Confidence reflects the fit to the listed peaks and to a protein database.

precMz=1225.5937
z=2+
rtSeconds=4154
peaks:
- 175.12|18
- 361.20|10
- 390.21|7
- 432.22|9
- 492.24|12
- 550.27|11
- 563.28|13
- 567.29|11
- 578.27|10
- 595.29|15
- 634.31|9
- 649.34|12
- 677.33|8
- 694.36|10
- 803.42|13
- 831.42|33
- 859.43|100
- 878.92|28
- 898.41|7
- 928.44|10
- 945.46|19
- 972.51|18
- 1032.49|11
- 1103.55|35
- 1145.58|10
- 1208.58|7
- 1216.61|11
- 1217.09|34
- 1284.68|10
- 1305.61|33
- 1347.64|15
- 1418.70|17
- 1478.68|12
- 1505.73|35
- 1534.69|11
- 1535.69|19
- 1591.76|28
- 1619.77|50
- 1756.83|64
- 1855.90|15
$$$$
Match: FGLNYVHNSLSDMLPQAAMWR
Match confidence: very strong
Intensity explained: 87% | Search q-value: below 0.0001 | Species: Photorhabdus laumondii | Order not shown by the fragments: F1-N4, S11-D12, P15-Q16
Fragment annotation: y1 175.12, y2 361.20, b4 432.22, y3 492.24, y4 563.28, a5 567.29, b5 595.29, y5 634.31, b6-NH3 677.33, b6 694.36, a7 803.42, b7 831.42, y7 859.43, y15^2+ 878.92, y16^2+ 928.44, b8 945.46, y8 972.51, b9 1032.49, y9 1103.55, b10 1145.58, precursor-NH3^2+ 1217.09, y11 1305.61, b12 1347.64, y12 1418.70, b13 1478.68, y13 1505.73, b14 1591.76, y14 1619.77, y15 1756.83, y16 1855.90

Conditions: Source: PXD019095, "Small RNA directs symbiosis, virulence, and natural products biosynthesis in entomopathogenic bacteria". Sample: Photorhabdus laumondii. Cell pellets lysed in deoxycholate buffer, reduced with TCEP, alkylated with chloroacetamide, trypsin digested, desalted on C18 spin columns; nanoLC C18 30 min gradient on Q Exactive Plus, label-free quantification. Protease for the digest: trypsin.